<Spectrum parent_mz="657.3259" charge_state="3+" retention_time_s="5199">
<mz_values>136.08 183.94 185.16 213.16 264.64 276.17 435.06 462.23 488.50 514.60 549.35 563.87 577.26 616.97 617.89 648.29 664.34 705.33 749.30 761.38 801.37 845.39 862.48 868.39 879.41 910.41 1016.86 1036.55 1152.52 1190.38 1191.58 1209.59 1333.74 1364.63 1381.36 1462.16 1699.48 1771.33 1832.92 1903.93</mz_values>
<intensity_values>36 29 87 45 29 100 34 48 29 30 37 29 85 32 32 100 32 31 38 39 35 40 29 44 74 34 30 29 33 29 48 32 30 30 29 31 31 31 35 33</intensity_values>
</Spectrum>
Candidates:
1) LVGIAHVADMDSIADADTR - 0.90
PTMs: none; Theoretical neutral mass: 1968.9575 Da; Intensity explained: 40%; Cleavages seen: 6 of 18; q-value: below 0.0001; Protein match: Methylthioribose-1-phosphate isomerase (CHLRE_16g673550v5, A0A2K3CVJ1); Position in protein: 822-840; Observed mass: 1968.956 Da; Order not shown by the fragments: L1-V2, G3-S12, A16-D17, T18-R19
Peak identities: [(276.17, "y2"), (462.23, "y4"), (577.26, "y5"), (648.29, "y6"), (761.38, "y7"), (879.41, "y17 2+"), (213.16, "b2"), (1209.59, "b12"), (1191.58, "b12-H2O"), (185.16, "a2")]

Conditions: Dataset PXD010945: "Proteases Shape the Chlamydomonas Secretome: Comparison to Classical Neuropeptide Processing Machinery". Species: Chlamydomonas reinhardtii. Protein digestion was performed with trypsin. The instrument was Orbitrap Fusion.